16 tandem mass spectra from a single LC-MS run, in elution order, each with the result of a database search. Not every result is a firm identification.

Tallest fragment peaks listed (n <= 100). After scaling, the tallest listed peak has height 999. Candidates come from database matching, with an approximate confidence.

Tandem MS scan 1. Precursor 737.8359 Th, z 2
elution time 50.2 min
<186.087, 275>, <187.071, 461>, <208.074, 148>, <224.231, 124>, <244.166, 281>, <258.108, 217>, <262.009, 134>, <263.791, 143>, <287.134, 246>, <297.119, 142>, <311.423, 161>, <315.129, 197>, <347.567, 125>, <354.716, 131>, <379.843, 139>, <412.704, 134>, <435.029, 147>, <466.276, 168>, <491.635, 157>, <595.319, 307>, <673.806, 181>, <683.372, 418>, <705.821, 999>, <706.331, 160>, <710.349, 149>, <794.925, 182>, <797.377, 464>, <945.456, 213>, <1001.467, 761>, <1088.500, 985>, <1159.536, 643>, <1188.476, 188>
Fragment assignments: y9 = 1088.500, y8 = 1001.467, y10 = 1159.536, y6 = 797.377, internal GE = 187.071, y4 = 595.319, b3 = 186.087, a4 = 287.134, internal AGE = 258.108, b4 = 315.129, y3 = 466.276, y5 = 710.349, b4-18 = 297.119
Interpretation: GAGEASGFSDEKYR as its M+1 isotope [confident, 99%]
Theoretical neutral mass: 1472.6532 Da; Explained intensity: 55%; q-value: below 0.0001; Neutral mass: 1473.657 Da (M+1 peak)

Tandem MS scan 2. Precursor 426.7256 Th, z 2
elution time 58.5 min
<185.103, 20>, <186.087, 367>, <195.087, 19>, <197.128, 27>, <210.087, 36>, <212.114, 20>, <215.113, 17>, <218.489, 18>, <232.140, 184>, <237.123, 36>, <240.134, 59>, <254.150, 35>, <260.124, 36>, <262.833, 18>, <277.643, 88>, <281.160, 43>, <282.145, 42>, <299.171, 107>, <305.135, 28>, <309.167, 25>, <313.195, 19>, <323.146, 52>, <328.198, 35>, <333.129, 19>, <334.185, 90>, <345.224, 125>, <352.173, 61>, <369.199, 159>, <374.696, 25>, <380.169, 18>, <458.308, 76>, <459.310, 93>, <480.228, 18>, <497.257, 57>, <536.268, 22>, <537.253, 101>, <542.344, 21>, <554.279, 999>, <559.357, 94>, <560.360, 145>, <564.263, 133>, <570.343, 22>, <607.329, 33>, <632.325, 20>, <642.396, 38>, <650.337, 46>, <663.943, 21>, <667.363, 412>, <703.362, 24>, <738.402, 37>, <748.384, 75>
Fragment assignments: y5 = 554.279, y6 = 667.363, b2 = 186.087, y2 = 232.140, y3 = 369.199, b3 = 299.171, y5-17 = 537.253, y6^2 = 334.185, y5^2 = 277.643, y3-17 = 352.173, y4 = 497.257, internal GQH = 323.146, y6-17 = 650.337, b3-18 = 281.160, b3-17 = 282.145, y7 = 738.402, internal HG = 195.087, internal GQHG = 380.169, y4-17 = 480.228, y2-17 = 215.113
Interpretation: NAIGQHGR [confident, 99%]
Theoretical neutral mass: 851.4362 Da; Explained intensity: 68%; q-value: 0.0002; Neutral mass: 851.437 Da

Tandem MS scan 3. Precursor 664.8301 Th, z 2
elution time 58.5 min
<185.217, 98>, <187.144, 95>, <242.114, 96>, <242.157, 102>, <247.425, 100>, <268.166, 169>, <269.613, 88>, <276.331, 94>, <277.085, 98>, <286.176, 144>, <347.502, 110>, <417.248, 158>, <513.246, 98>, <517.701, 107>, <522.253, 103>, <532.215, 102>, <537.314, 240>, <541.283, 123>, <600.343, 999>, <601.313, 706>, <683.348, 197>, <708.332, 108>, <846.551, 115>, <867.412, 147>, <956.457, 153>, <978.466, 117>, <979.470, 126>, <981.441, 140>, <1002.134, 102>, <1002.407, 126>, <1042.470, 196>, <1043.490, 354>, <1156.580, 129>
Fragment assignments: y10 = 1043.490, y7 = 683.348, b3-18 = 268.166, y5 = 417.248, y9 = 956.457, y8-18 = 867.412, b3 = 286.176, y11 = 1156.580, y10^2 = 522.253, y10-18^2 = 513.246
Interpretation: TALSAW(ox)HEAAGAK [possible, 40%]
Neutral mass: 1327.646 Da

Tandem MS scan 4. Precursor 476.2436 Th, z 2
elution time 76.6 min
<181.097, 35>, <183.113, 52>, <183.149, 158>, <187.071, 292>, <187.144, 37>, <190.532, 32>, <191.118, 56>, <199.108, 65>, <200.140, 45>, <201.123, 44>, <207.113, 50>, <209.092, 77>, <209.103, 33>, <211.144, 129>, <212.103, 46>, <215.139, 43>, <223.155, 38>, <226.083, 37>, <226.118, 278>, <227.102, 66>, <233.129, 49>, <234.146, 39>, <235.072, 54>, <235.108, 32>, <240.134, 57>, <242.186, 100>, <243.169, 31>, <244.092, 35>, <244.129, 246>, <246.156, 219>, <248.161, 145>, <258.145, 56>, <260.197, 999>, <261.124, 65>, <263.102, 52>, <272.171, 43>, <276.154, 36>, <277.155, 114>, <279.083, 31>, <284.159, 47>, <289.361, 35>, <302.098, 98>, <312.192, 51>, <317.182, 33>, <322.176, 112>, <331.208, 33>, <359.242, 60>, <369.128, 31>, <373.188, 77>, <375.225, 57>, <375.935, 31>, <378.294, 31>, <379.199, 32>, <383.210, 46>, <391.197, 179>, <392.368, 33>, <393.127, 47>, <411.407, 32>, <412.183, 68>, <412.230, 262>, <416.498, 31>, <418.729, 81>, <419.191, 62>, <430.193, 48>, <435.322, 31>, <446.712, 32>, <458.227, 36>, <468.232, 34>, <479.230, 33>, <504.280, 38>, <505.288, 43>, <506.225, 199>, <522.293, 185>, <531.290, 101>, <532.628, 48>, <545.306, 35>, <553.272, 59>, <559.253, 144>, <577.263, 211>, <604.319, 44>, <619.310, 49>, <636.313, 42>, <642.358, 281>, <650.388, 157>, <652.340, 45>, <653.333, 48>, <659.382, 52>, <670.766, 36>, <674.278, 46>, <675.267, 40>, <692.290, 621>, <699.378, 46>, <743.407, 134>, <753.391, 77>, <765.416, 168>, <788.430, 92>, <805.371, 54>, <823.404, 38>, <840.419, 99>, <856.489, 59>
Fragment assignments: y2 = 260.197, b6 = 692.290, b2 = 187.071, b5 = 577.263, internal DKFD = 506.225, y4 = 522.293, internal DKF = 391.197, y6 = 765.416, y5 = 650.388, b5-18 = 559.253, y2-18 = 242.186, b3 = 302.098, y7^2 = 418.729, b4-18 = 412.183, y3 = 375.225, b7 = 805.371, b4 = 430.193, b6-18 = 674.278, y6^2 = 383.210, b6-17 = 675.267, y4-18 = 504.280, y5-17^2 = 317.182, y2-17 = 243.169
Interpretation: DADKFDIK [confident, 99%]
Theoretical neutral mass: 950.4709 Da; Explained intensity: 43%; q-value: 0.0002; Neutral mass: 950.473 Da

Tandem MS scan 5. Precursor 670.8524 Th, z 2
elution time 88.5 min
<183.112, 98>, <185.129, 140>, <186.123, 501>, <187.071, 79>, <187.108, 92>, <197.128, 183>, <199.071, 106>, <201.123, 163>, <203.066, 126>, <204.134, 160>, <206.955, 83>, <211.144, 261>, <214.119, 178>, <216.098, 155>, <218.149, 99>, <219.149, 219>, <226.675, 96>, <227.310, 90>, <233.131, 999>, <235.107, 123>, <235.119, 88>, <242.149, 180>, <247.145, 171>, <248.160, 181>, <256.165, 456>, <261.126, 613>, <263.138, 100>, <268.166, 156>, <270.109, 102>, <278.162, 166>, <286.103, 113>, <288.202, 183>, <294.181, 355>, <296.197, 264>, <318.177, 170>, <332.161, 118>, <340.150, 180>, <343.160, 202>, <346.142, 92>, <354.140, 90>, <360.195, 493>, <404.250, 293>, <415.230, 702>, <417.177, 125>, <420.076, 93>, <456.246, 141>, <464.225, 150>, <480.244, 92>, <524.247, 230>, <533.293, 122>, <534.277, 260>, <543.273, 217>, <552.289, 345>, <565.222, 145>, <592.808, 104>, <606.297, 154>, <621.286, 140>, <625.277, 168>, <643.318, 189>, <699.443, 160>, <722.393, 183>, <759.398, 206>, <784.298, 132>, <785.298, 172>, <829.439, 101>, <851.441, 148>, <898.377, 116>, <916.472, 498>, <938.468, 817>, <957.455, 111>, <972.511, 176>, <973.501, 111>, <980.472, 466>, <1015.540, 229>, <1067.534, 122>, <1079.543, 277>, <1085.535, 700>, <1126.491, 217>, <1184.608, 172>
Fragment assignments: y9 = 938.468, y4 = 415.230, y10 = 1085.535, y2-18 = 186.123, b3 = 256.165, y5 = 552.289, y10^2 = 543.273, y7 = 722.393, y11 = 1184.608, y3 = 318.177, y2 = 204.134, y8 = 851.441, y10-18 = 1067.534, y11^2 = 592.808, y2-17 = 187.108
Interpretation: GVVFSEAVHPNGK [confident, 99%]
Theoretical neutral mass: 1339.6884 Da; Explained intensity: 28%; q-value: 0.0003; Neutral mass: 1339.690 Da

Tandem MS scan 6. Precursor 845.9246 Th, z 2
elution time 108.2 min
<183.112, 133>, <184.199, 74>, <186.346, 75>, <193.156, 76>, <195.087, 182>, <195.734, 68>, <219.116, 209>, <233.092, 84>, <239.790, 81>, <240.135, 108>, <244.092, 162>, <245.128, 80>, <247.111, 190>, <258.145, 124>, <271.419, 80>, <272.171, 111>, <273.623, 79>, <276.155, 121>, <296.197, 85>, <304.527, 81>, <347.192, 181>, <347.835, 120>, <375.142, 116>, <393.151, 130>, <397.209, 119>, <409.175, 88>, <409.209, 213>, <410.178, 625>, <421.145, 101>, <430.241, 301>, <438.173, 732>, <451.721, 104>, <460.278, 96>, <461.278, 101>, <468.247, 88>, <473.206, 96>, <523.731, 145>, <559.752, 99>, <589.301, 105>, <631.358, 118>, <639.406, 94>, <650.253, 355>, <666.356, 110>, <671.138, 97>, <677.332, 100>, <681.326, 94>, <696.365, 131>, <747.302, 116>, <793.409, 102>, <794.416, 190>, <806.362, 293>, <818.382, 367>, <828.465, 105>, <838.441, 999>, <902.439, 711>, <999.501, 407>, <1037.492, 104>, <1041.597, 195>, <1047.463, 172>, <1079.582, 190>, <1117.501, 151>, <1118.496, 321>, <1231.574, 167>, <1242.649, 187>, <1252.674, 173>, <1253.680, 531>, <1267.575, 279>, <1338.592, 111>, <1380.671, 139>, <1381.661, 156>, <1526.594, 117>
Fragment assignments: b4 = 438.173, a4 = 410.178, y12 isotope = 1253.680, b6 = 650.253, b11 isotope = 1118.496, y3 = 347.192, y12 = 1252.674, b2 = 244.092, b11 = 1117.501, b10^2 = 523.731, y2-18 = 258.145, y2 = 276.155, b7 = 747.302, b4-17 = 421.145, y4 = 460.278
Interpretation: NEGHPDPVEAALLAEK as its M+1 isotope [confident, 99%]
Theoretical neutral mass: 1688.8370 Da; Explained intensity: 30%; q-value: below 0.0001; Neutral mass: 1689.835 Da (M+1 peak)

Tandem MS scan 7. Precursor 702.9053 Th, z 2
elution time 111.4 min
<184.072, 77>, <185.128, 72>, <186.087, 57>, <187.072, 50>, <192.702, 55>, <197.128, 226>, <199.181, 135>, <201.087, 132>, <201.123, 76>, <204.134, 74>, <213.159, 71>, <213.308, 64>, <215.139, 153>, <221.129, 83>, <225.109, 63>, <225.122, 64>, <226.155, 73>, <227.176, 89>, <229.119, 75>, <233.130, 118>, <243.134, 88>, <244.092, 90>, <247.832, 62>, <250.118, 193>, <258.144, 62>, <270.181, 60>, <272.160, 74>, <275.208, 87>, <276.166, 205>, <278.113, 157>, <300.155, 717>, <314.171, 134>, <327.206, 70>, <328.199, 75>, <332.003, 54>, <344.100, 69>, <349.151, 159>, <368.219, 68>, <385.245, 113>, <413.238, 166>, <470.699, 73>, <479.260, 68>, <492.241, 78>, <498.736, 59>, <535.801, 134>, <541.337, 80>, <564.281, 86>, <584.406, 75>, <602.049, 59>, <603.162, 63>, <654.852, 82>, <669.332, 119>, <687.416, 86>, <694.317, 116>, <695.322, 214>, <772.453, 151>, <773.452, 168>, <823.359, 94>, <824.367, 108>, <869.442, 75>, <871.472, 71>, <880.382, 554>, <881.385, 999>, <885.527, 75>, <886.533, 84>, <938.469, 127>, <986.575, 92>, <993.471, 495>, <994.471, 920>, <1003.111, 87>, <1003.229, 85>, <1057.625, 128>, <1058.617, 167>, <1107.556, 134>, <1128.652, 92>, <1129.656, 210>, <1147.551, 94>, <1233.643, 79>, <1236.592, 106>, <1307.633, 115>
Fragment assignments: -
Interpretation: unidentified
Neutral mass: 1403.796 Da

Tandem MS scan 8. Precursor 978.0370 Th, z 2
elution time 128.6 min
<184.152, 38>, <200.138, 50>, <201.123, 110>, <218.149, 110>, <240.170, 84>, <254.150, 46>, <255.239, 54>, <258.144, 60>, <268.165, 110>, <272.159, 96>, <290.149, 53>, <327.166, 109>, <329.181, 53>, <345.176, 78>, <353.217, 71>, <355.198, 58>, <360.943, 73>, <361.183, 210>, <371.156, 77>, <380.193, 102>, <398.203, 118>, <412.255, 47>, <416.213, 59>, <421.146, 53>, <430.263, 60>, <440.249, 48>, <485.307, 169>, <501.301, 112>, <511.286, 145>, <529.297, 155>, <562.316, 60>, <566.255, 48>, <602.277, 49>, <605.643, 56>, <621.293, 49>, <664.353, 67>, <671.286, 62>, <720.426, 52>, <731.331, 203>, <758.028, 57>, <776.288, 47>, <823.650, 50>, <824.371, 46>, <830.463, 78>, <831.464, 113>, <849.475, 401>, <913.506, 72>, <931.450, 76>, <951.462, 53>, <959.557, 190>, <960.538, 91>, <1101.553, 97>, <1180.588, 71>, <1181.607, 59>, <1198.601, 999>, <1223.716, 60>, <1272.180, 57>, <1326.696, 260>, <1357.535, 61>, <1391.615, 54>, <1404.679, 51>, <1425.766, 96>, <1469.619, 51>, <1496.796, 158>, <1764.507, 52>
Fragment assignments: y12 = 1198.601, y13 = 1326.696, y3 = 361.183, y7 = 731.331, y15 = 1496.796, b6 = 529.297, b6-18 = 511.286, a6 = 501.301, internal LS = 201.123, internal PGI = 268.165, b4-18 = 327.166, y11 = 1101.553, internal SLA = 272.159, y14 = 1425.766, b4 = 345.176, internal PTGD = 371.156, y9 = 931.450, y12-18 = 1180.588, b3 = 258.144, internal PGIS = 355.198, y2 = 290.149, b5-18 = 440.249, internal SLA-18 = 254.150
Interpretation: SGLSLAVKPGISLPTGDADR as its M+1 isotope [confident, 99%]
Theoretical neutral mass: 1953.0531 Da; Explained intensity: 51%; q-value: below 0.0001; Neutral mass: 1954.059 Da (M+1 peak)

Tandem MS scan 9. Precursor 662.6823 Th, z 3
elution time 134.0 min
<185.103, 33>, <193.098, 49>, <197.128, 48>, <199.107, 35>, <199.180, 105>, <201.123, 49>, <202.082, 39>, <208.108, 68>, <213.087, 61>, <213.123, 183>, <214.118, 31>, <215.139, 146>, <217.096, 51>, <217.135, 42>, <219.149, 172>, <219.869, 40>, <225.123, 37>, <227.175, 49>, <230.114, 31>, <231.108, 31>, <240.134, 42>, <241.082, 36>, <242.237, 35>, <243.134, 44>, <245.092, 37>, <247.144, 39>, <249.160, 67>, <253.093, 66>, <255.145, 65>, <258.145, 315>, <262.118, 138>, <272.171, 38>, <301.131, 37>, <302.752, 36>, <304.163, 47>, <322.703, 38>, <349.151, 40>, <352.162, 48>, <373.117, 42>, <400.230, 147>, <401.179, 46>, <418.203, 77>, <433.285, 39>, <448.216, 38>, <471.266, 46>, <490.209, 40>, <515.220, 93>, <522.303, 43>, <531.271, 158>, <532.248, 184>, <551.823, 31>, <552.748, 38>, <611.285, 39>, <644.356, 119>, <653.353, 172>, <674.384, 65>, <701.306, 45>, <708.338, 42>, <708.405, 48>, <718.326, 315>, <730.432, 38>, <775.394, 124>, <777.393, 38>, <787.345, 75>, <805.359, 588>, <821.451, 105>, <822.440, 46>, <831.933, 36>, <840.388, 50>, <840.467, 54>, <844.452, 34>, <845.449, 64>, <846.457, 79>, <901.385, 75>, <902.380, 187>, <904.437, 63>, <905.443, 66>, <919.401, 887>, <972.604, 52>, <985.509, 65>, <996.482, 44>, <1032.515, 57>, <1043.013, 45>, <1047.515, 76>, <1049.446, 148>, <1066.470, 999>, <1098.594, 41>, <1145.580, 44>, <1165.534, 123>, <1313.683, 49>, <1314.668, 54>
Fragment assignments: y5 = 531.271, y4 = 400.230, y7 = 775.394, y6 = 644.356, b8-18 = 821.451, a2 = 199.180, y8 isotope = 905.443, y2-17 = 255.145, y8 = 904.437, b2 = 227.175, b8-17 = 822.440, y10 = 1145.580, y2 = 272.171
Interpretation: ILDSKNPALQEMIMGAPR as its M+2 isotope [probable, 95%]
Theoretical neutral mass: 1983.0282 Da; Explained intensity: 13%; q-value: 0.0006; Neutral mass: 1985.025 Da (M+2 peak)

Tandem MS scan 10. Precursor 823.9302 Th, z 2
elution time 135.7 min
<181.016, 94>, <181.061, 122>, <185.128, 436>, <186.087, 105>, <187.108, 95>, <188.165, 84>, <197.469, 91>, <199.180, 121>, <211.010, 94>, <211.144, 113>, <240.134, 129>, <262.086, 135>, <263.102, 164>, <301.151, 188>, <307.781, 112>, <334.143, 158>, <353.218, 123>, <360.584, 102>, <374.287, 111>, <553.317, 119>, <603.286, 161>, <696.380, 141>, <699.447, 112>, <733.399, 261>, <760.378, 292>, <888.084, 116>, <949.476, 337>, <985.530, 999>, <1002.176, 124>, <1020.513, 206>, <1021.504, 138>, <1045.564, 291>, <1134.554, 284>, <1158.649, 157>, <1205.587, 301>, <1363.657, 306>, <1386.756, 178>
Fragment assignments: b2 = 185.128, y7 = 949.476, y12 = 1363.657, y10 = 1205.587, y9 = 1134.554, y5 = 733.399, y8 = 1020.513, y4-17 = 603.286, b4-18 = 353.218
Interpretation: ALVSAANATDLW(diox)NLR [probable, 85%]
Theoretical neutral mass: 1645.8424 Da; Explained intensity: 34%; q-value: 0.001; Neutral mass: 1645.846 Da

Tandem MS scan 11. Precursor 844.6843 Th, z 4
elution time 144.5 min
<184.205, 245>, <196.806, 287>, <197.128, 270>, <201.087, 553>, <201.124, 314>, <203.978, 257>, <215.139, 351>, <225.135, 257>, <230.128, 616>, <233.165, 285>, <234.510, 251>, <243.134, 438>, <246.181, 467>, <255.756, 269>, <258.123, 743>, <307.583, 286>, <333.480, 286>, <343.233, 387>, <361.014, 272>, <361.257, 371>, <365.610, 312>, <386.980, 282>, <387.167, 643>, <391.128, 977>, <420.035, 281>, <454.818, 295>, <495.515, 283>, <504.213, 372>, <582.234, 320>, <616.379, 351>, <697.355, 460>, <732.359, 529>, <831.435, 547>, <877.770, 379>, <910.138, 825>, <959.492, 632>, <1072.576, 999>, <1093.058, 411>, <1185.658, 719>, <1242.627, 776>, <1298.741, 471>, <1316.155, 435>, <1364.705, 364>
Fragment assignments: y25^3 = 910.138, b2 = 258.123, b3 = 387.167, y18^2 = 959.492, a2 = 230.128, y2 = 246.181, y13^2 = 697.355, y25^2 = 1364.705
Interpretation: WAELFPSDKLNRPAQVEAGFRSDSQGIEVK as its M+1 isotope [possible, 60%]
Neutral mass: 3374.708 Da (M+1 peak)

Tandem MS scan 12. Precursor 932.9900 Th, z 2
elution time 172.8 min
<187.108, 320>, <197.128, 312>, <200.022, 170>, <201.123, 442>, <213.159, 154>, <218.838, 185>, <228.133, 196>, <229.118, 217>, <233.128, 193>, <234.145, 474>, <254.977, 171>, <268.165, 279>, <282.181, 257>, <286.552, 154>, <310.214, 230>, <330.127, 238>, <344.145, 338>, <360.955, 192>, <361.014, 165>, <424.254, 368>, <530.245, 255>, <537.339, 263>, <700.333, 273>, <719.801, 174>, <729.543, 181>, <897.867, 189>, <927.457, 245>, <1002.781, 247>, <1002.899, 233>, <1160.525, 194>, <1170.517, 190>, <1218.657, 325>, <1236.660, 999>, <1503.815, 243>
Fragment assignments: y10 = 1236.660, y2 = 234.145, internal PVLN = 424.254, internal IDD = 344.145, y10-18 = 1218.657, b2 = 187.108, y5 = 700.333, internal PVLNL = 537.339, b3-18 = 282.181, b5 = 530.245, y7 = 927.457, internal DDV = 330.127, internal PVL = 310.214
Interpretation: VSIDDVPVLNLTFW(diox)SK [possible, 40%]
Neutral mass: 1863.965 Da

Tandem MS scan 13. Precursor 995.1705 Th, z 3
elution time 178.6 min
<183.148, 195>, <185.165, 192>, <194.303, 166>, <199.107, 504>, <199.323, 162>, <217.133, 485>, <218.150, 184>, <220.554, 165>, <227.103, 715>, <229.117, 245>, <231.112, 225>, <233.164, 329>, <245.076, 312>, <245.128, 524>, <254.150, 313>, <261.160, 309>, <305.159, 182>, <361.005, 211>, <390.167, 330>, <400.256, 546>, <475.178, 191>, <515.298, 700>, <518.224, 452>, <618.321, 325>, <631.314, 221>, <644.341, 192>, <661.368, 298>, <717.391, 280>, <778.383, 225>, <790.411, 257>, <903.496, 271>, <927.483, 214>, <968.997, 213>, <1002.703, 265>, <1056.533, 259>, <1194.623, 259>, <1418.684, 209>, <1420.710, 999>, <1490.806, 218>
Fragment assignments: y11 = 1420.710, y4-18 = 515.298, internal PEYQ = 518.224, internal PEY = 390.167, a2 = 233.164, b6 = 618.321, b2 = 261.160, y5 = 661.368, b7 = 717.391, y7 = 903.496, b10-18 = 1056.533, y9 = 1194.623, y6 = 790.411, b9-18 = 927.483, y5-17 = 644.341, y2 = 218.150
Interpretation: LFSNGVVIDEFTGALPEYQIEQW(ox)LAK [possible, 40%]
Neutral mass: 2982.490 Da

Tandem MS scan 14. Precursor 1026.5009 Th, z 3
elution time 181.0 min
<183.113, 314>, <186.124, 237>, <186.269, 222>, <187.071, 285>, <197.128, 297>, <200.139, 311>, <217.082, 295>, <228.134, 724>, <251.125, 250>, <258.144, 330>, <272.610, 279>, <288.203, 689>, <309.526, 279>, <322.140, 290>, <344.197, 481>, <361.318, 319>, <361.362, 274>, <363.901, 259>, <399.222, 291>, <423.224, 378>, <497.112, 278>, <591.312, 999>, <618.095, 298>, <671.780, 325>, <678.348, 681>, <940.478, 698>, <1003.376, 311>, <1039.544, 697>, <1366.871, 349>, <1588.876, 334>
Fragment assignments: y5 = 591.312, y8 = 940.478, y9 = 1039.544, y6 = 678.348, internal PVF = 344.197, y3 = 423.224, y2-18 = 258.144
Interpretation: SMFEQADVPVFITDTDGALVYVSPAFEK as its M+1 isotope [possible, 60%]
Neutral mass: 3076.481 Da (M+1 peak)

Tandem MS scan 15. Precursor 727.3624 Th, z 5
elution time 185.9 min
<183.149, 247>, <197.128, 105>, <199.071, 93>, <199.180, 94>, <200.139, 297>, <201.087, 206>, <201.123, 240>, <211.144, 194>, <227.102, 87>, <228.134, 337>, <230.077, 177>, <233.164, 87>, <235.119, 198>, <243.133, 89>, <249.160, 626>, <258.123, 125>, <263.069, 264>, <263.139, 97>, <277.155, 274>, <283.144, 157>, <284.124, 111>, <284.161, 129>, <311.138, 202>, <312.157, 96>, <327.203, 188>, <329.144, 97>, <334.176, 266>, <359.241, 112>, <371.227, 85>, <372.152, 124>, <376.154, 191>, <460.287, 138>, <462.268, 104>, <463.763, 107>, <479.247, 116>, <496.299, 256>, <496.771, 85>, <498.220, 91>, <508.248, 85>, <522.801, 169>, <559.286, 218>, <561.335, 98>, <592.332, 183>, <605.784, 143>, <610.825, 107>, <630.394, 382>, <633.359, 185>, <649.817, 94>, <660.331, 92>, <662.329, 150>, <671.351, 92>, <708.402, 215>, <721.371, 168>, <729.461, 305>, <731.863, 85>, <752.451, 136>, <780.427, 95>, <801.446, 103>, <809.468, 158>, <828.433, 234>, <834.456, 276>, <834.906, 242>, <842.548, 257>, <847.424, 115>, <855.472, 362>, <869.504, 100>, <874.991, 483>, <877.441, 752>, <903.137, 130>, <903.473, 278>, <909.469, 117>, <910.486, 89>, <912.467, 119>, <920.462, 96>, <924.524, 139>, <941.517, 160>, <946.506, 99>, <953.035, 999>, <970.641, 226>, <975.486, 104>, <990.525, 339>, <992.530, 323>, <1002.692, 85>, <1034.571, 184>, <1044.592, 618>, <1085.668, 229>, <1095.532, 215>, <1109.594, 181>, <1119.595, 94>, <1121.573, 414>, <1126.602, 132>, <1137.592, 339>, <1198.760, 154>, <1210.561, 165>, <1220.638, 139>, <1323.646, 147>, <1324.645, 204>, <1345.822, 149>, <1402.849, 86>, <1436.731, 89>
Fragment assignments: b2 = 263.069, y4 = 496.299, y9 = 1095.532, y11 isotope = 1324.645, b3 = 376.154, y5 = 633.359, y10 = 1210.561, y11^2 = 662.329, y11 = 1323.646, y10^2 = 605.784, y7 = 909.469, y14^2 = 847.424, y3 = 359.241, b3-64 = 312.157, y6 = 780.427, b2-64 = 199.071, y12 = 1436.731
Interpretation: M(ox)DLFYVLPHQLDLEHAWAIIDGEEFHHLAR as its M+1 isotope [probable, 90%]
Theoretical neutral mass: 3630.7718 Da; Explained intensity: 14%; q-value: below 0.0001; Neutral mass: 3631.776 Da (M+1 peak)

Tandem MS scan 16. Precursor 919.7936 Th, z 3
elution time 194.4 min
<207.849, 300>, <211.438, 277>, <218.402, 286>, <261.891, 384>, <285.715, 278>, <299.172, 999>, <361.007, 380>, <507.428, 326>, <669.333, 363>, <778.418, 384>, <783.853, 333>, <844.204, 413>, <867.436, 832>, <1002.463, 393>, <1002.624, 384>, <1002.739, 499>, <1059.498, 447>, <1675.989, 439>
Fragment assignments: -
Interpretation: no reliable match
Neutral mass: 2756.359 Da

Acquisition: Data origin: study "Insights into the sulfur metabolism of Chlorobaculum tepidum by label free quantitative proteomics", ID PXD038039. The material is from Chlorobaculum tepidum TLS. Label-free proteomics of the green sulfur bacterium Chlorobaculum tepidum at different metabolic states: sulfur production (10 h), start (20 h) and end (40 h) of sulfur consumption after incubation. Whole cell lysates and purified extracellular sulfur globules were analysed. Recorded for this sample: material: whole cell lysate; time: 40 hours post incubation. Digestion enzyme: trypsin. Method used for fragmentation: HCD.